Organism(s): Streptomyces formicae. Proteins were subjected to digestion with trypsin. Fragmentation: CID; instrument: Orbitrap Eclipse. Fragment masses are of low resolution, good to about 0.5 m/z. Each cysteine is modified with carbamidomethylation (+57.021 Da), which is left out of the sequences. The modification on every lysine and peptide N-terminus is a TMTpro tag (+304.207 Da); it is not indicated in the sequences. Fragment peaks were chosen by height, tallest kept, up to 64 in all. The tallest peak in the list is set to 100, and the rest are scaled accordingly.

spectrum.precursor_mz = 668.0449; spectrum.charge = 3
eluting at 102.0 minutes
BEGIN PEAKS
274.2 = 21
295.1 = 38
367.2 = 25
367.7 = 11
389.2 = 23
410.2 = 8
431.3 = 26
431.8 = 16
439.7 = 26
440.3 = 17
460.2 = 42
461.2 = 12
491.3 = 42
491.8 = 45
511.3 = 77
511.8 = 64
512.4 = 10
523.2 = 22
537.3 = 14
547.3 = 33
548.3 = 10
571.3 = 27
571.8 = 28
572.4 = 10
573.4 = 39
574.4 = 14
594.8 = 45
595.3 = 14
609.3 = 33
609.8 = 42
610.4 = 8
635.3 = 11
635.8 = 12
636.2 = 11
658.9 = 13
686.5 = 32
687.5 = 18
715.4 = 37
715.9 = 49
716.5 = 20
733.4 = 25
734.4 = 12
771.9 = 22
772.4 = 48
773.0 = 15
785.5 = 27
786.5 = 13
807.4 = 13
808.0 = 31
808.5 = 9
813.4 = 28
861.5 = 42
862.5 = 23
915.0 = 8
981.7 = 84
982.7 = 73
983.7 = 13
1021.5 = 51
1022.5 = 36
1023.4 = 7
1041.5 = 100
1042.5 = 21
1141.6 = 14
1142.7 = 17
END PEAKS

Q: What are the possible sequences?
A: EIWQCPVVLLADVR
Certainty: 0.99

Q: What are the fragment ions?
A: 981.7 = y9, 1021.5 = b5, 715.9 = b9++, 460.2 = y4, 491.3 = y9++, 861.5 = b4, 573.4 = y5, 1022.5 = b5 13C, 547.3 = b2, 609.3 = b7++, 686.5 = y6, 571.3 = y10++, 785.5 = y7, 733.4 = b3, 862.5 = b4 13C, 389.2 = y3, 771.9 = b10++, 274.2 = y2, 687.5 = y6 13C, 1141.6 = y10, 574.4 = y5 13C, 807.4 = b11++, 786.5 = y7 13C, 658.9 = b8++, 461.2 = y4 13C, 734.4 = b3 13C, 635.3 = y11++, 548.3 = b2 13C, 915.0 = b13++

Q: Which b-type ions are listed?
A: b2, b3, b4, b5, b7, b8, b9, b10, b11 and b13.